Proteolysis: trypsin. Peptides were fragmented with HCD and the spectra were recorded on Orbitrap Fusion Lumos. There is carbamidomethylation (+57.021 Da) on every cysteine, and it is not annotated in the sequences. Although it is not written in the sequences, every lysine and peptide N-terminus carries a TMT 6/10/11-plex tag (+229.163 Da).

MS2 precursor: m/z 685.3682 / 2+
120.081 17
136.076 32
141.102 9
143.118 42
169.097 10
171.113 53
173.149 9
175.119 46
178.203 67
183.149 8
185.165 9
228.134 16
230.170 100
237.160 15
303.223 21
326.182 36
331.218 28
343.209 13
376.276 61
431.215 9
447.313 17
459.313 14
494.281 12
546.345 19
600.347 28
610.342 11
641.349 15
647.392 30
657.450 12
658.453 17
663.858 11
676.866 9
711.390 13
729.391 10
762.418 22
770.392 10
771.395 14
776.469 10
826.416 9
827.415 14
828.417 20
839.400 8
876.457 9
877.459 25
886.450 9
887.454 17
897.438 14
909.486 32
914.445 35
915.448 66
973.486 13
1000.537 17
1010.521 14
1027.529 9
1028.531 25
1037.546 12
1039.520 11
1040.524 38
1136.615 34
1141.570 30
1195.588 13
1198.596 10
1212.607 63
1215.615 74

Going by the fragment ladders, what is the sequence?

Precursor m/z 685.3682 at 2+ works out to 1368.722 Da neutral mass.

Reading the y ions from the C-terminus, with water plus a proton (19.018) as the start:
y1 175.119: +156.101 = R
y3 343.209: +168.090 = a gap that fits A + P (order open)
y ion 600.347: +257.138 = a gap that fits R + T (order open)
y ion 729.391: +129.044 = maybe E
y ion 876.457: +147.066 = F
y ion 1039.520: +163.063 = Y
From the last y ion to the whole peptide (MH+): 330.21 = T with the terminal +229.16

Reading the b ions from the N-terminus, with a proton (1.007) as the start:
b1 331.218: +330.211 = T with the terminal +229.16
b2 494.281: +163.063 = Y
b3 641.349: +147.068 = F
b4 770.392: +129.043 = maybe E
b5 827.415: +57.023 = G
b6 914.445: +87.030 = S
b7 1027.529: +113.084 = L/I
Beyond the last b ion, up to the whole peptide (MH+, less water): 324.19 = unidentified residues

So far the sequence reads TYF<129.043>GSL<168.090>R, with masses in place of the unread parts. L is written for L/I.

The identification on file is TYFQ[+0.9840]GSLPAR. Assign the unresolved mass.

Q[+0.9840] weighs 129.043, for the gap of 129.043.
PA weighs 168.090, for the gap of 168.090.
Its calculated mass is 1368.724 Da, and the precursor gives 1368.722.

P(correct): 0.99
Explained peaks: intact tag 230.170, y_1 175.119, y_3-NH3 326.182, b_6 914.445, imm. Y 136.076, y_6 600.347, b_1 331.218, a_1 303.223, imm. F 120.081, b_3 641.349, b_5 827.415, y_3 343.209, b_2 494.281, y_9 1039.520, b_4 770.392, y_7 729.391, y_8 876.457, a_6 886.450, b_7 1027.529